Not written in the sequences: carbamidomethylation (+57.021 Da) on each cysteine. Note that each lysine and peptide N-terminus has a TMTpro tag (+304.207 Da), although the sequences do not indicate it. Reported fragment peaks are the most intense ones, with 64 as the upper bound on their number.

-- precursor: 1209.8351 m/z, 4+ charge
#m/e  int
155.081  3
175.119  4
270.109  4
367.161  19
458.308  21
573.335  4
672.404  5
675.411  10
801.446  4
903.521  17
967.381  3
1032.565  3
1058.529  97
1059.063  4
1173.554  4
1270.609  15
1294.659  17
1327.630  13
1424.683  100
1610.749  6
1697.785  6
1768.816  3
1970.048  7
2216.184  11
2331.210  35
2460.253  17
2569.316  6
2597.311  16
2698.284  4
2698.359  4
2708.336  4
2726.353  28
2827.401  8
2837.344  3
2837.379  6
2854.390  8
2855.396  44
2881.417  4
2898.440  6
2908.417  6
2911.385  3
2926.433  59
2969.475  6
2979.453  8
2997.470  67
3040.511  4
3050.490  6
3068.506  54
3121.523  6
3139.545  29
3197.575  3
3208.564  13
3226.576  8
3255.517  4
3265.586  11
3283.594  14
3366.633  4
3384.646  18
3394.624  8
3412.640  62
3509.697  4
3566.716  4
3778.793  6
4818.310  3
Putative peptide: RVDIDEFDENKFVDEHEEAAAASGEPGPDPCEVDGLLR
Confidence: 99%
Modifications: only the fixed ones | Precursor mass error: -0.1 ppm | Matched intensity: 96% | Bond coverage: 28 of 37 | From protein: Actin-related protein 2/3 complex subunit 5-like protein (Arpc5l, A1L108) | Location: 12-49 | Order taken from the database: R1-D3, I4-D5, F7-D8, E9-K11, P30-C31, G35-L37
Fragment matches: y13 1424.683 | y9 1058.529 | b20 2997.470 | b25 3412.640 | b19 2926.433 | b21 3068.506 | b18 2855.396 | b14 2331.210 | b22 3139.545 | b17 2726.353 | y4 458.308 | internal PGPD 367.161 | a25 3384.646 | b8 1294.659 | b15 2460.253 | b5 903.521 | b16 2597.311 | y11 1270.609 | b24 3283.594 | b23-18 3208.564 | y12 1327.630 | b13 2216.184 | b24-18 3265.586 | b3 675.411 | b25-18 3394.624 | b23 3226.576 | b20-18 2979.453 | a18 2827.401 | b11 1970.048 | b19-18 2908.417 | a19 2898.440 | y16 1697.785 | b21-18 3050.490 | a16 2569.316 | y15 1610.749 | b22-18 3121.523 | b29 3778.793 | b18-18 2837.379 | a20 2969.475 | y6 672.404 | b27 3566.716 | y5 573.335 | b26 3509.697 | a21 3040.511 | y10 1173.554 | internal GPD 270.109 | y1 175.119 | y7 801.446 | a17 2698.359 | b12^2 1059.063 | b17-18 2708.336 | internal PG 155.081 | b6 1032.565 | y17 1768.816

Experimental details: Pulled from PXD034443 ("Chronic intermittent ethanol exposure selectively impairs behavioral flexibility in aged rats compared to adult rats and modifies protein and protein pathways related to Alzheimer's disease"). This one is from Rattus norvegicus. Sample conditions: material: hippocampus; time: young adult (8 weeks old at start); tmt mix: ethanol gavage and water gavage rats; fraction: 7. The enzyme used for digestion was trypsin. The spectra were recorded on Q Exactive HF.